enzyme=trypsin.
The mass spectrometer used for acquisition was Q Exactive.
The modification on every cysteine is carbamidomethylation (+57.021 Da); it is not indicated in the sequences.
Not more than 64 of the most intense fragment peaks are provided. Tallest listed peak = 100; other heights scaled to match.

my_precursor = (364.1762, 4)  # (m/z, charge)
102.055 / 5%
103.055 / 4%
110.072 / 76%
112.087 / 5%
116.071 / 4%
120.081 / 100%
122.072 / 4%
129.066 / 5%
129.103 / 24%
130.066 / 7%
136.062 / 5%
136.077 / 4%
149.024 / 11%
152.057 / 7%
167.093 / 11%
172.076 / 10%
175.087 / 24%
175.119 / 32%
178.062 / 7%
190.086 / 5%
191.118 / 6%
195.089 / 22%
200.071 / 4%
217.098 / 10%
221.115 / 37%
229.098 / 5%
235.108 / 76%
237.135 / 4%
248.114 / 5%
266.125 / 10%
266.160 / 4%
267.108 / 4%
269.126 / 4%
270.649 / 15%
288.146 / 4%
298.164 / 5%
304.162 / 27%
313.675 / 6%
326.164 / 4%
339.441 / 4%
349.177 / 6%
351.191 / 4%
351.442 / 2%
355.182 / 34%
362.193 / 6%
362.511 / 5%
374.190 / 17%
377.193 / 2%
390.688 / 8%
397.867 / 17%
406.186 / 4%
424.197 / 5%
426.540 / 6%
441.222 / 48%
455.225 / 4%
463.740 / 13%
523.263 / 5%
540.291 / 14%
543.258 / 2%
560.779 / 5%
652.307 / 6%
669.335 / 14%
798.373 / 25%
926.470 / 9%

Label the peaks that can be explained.
175.119 is y1 +R, 304.162 is y2 +E, 441.222 is y3 +H, 221.115 is y3 2+, 540.291 is y4 +V, 270.649 is y4 2+, 669.335 is y5 +E, 798.373 is y6 +E, 926.470 is y7 +K, 463.740 is y7 2+, 355.182 is y8 3+ +H, 560.779 is y9 2+ +G, 374.190 is y9 3+, 397.867 is y10 3+ +A, 424.197 is y3-NH3, 523.263 is y4-NH3, 652.307 is y5-NH3, 326.164 is y5-H2O 2+, 390.688 is y6-H2O 2+, 455.225 is y7-NH3 2+, 235.108 is a2, 129.066 is internal AG, 167.093 is internal GH-CO, 195.089 is internal GH, 237.135 is internal VH, 266.125 is internal AGH, 266.160 is internal HK, 267.108 is internal HE, 102.055 is immonium E, 110.072 is immonium H, 112.087 is immonium R-NH3, 120.081 is immonium F

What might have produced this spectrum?
1) DFAGHKEEVHER: confident

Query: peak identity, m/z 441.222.
The ion at m/z 441.222 is y3, corresponding to the last 3 residues (HER), charge 1+.

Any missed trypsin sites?
Yes: after K6 (1 in all).

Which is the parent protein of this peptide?
Ketol-acid reductoisomerase, mitochondrial (ilv-2, P38674), residues 58 to 69.

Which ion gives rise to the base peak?
You are looking at immonium F at m/z 120.081, which corresponds to the immonium ion of phenylalanine.